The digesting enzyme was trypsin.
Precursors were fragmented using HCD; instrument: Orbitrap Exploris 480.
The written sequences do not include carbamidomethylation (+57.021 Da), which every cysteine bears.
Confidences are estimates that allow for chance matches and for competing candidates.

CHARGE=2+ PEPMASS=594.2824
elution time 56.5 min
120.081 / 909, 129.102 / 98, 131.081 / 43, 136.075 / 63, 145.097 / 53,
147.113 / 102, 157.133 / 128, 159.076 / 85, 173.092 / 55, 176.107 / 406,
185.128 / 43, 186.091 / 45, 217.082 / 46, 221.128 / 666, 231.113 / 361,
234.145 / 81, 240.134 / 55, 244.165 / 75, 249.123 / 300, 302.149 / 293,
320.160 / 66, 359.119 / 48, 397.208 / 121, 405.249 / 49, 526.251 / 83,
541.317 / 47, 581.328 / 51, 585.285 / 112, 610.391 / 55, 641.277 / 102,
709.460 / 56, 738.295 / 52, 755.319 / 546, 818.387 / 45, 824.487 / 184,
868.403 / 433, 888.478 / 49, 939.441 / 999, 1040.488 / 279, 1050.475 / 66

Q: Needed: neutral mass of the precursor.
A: (m/z − 1.00728) × 2 = 1186.550 Da.

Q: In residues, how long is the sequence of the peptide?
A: Its length is 10 residues.

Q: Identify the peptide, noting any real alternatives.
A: FTAINDEYSK
Confidence: very strong, 99%

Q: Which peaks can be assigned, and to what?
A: {"120.081": "immonium F", "129.102": "y1-H2O", "136.075": "immonium Y", "145.097": "int. TA-CO", "147.113": "y1", "157.133": "int. AI-CO", "173.092": "int. TA", "185.128": "int. AI", "221.128": "a2", "231.113": "b2-H2O", "234.145": "y2", "249.123": "b2", "302.149": "b3-H2O", "320.160": "b3", "359.119": "int. NDE", "397.208": "y3", "526.251": "y4", "641.277": "y5", "738.295": "y6-NH3", "755.319": "y6", "868.403": "y7", "939.441": "y8", "1040.488": "y9"}

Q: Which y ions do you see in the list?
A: y1, y2, y3, y4, y5, y6, y7, y8 and y9.

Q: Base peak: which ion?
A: m/z 939.441 is due to y8, that is, the last 8 residues (AINDEYSK), charge 1+.

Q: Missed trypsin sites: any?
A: Count: 0.